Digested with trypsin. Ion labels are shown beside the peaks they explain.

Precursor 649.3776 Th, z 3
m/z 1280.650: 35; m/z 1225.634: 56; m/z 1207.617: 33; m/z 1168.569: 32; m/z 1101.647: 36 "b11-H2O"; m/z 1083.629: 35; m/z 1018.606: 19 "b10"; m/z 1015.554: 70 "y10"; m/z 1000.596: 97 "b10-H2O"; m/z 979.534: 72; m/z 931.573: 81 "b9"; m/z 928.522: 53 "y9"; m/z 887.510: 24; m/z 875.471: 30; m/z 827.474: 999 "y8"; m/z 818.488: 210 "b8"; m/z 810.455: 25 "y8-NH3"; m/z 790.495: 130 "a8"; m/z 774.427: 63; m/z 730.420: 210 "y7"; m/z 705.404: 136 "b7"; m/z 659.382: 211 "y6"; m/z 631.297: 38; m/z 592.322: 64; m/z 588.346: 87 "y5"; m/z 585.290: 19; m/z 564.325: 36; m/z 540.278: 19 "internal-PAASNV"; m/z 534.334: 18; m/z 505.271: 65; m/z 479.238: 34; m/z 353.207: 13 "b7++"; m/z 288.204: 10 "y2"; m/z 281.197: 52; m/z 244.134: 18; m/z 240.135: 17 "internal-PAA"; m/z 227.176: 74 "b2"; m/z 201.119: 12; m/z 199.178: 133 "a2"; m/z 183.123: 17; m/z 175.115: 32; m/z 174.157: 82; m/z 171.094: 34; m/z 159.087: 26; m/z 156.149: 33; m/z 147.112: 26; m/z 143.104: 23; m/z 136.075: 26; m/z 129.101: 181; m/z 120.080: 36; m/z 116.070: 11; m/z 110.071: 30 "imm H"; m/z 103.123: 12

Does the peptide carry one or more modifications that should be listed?
No modification to report.

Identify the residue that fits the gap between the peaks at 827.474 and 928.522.
The residue matching the gap of 101.048 is threonine (T), residue mass 101.048.

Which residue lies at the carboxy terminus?
Arginine, written R.

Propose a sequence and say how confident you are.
{"LIIGHNGILSTPAASNVIR": 0.99}

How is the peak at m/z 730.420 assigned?
Peak at m/z 730.420, assigned y7: the last 7 residues (AASNVIR), charge 1+.

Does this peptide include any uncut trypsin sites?
Count: 0.

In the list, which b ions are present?
b2, b7, b8, b9 and b10.

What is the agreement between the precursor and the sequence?
The theoretical value, m/z 649.3776, yields a relative error of 0.0 ppm.